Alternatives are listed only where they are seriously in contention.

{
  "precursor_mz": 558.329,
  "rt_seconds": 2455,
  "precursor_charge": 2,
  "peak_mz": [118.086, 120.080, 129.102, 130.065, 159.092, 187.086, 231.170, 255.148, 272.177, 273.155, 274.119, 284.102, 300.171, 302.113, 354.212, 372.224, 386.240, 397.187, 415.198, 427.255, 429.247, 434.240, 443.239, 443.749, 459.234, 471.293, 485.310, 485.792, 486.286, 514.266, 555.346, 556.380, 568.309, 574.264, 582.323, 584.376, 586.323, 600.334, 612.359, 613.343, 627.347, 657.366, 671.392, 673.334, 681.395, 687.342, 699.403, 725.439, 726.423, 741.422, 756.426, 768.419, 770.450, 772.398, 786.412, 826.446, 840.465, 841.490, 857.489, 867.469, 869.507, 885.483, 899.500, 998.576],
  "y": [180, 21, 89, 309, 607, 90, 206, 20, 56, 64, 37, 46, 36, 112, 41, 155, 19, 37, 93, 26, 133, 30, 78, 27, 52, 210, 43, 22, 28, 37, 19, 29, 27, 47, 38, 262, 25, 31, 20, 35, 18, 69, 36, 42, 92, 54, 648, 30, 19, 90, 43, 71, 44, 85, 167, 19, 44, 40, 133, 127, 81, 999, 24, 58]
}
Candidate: SGKVVLDWIV [firm, 99%]
Molecular formula: C53H86N12O14
Cleavages seen: 7 of 9
Species: Akkermansia muciniphila
Observed mass: 1114.643 Da
Peak assignments: [(118.086, "y1"), (159.092, "imm W"), (231.170, "y2"), (255.148, "b3-H2O"), (272.177, "int WI-CO"), (273.155, "b3"), (274.119, "int DW-CO"), (300.171, "int WI"), (302.113, "int DW"), (354.212, "b4-H2O"), (372.224, "b4"), (415.198, "int LDW"), (427.255, "int VVLD"), (434.240, "b8-H2O++"), (471.293, "b5"), (514.266, "y4-H2O"), (556.380, "a6"), (584.376, "b6"), (627.347, "y5-H2O"), (681.395, "b7-H2O"), (699.403, "b7"), (726.423, "y6-H2O"), (857.489, "a8"), (867.469, "b8-H2O"), (885.483, "b8")]

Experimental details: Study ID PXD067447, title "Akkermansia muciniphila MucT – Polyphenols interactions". The biological source of the sample is Akkermansia muciniphila ATCC BAA-835. The proteins were cleaved with trypsin. For these measurements the instrument was Orbitrap Exploris 480 and fragmentation was done by HCD.